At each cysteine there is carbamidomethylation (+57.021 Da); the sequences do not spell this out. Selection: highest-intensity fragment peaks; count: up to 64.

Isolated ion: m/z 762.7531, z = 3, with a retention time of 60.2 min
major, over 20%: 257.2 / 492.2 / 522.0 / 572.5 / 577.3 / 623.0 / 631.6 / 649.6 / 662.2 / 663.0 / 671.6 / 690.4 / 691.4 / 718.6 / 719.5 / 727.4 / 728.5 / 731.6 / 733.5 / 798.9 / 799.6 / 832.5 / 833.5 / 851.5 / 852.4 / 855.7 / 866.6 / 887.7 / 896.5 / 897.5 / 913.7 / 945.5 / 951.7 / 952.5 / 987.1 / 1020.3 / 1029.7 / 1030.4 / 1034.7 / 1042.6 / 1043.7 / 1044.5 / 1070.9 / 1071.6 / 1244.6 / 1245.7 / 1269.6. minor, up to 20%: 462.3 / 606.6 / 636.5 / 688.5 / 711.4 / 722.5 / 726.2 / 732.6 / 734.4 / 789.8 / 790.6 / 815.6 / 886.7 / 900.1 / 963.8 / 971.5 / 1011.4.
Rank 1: TVLLQTEDKDTPIAALDTLTK (firm, 99%)
Monoisotopic mass: 2285.2366 Da | Cleavages seen: 12 of 20 | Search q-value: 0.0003 | Precursor neutral mass: 2285.237 Da | Order taken from the database: T1-V2, L4-Q5, T6-T11
Annotation: 832.5 y8+, 522.0 y10++, 690.4 y6+, 623.0 b11++, 1244.6 b11+, 1043.7 y19++, 577.3 y5+, 1042.6 y10+, 855.7 b16++, 798.9 b15++, 833.5 y8+ iso1, 1020.3 b19++, 1034.7 y19-H2O++, 1245.7 b11+ iso1, 572.5 y11++ or b10++, 671.6 b12++, 691.4 y6+ iso1, 987.1 y18++, 1070.9 b20++, 945.5 y9+, 866.6 y16++, 462.3 y4+, 963.8 b18++

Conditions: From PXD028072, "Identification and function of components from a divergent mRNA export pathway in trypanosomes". The origin of the sample is Trypanosoma cruzi Dm28c. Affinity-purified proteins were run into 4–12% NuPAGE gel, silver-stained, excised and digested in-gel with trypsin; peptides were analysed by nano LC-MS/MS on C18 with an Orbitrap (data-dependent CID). Recorded for this sample: strain: Dm28c; treatment: pull-down bait TcSub2. Peptides were produced with trypsin as the protease. The mass spectrometer was LTQ Orbitrap XL ETD. Fragment tolerance: 0.5 m/z.